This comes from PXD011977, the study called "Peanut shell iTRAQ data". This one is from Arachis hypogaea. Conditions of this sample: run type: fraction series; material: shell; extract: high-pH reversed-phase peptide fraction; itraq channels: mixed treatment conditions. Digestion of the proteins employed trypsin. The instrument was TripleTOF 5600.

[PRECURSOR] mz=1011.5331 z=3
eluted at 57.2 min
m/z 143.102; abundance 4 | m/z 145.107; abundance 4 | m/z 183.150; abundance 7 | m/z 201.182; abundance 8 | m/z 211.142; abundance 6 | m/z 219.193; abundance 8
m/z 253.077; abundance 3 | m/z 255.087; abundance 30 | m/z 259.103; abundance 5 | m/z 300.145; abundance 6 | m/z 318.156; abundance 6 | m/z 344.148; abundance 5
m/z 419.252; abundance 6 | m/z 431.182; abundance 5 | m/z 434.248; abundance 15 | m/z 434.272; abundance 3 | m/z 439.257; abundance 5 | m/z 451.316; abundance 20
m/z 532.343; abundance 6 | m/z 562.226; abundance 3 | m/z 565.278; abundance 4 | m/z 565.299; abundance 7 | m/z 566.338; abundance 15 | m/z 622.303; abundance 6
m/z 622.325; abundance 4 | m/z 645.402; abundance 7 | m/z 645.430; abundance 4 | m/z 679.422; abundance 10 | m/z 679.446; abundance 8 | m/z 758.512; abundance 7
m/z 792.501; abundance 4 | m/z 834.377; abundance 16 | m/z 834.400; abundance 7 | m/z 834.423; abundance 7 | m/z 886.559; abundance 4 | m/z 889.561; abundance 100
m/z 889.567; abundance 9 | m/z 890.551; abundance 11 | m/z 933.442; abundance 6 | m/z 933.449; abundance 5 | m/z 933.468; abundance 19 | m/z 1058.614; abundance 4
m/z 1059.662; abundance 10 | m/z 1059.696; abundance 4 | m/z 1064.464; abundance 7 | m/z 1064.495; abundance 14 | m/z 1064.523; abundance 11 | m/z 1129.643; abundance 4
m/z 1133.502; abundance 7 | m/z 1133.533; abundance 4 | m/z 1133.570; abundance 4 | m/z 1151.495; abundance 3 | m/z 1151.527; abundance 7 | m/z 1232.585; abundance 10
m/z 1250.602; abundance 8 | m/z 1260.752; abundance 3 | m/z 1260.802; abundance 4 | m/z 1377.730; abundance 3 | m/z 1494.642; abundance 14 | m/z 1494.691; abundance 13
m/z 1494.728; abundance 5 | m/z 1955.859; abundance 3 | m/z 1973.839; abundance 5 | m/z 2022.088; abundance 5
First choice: (itraq8)-EMGPDVMSVEDFMNSGLPLLDK(itraq8)
Est. probability: 0.99
Molecular formula: C118[13C]14H214N30[15N]2O42S3 | Monoisotopic mass: 3031.5166 Da | Precursor mass error: +20.1 ppm | Matched intensity: 34% | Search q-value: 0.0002 | Order not shown by the fragments: P4-D5, E10-D11, F12-M13, N14-S15, G16-L17
Matched peaks: internal NSG = 259.103, b1 = 434.248, y1 = 451.316, b2 = 565.299, y2 = 566.338, b3 = 622.325, y3 = 679.422, y4 = 792.501, b5 = 834.400, y5 = 889.567, b6 = 933.468, y7 = 1059.662, b7 = 1064.495, b8-H2O = 1133.533, b8 = 1151.527, b9-H2O = 1232.585, b9 = 1250.602, y9 = 1260.752, b11 = 1494.691, b15-H2O = 1955.859, b15 = 1973.839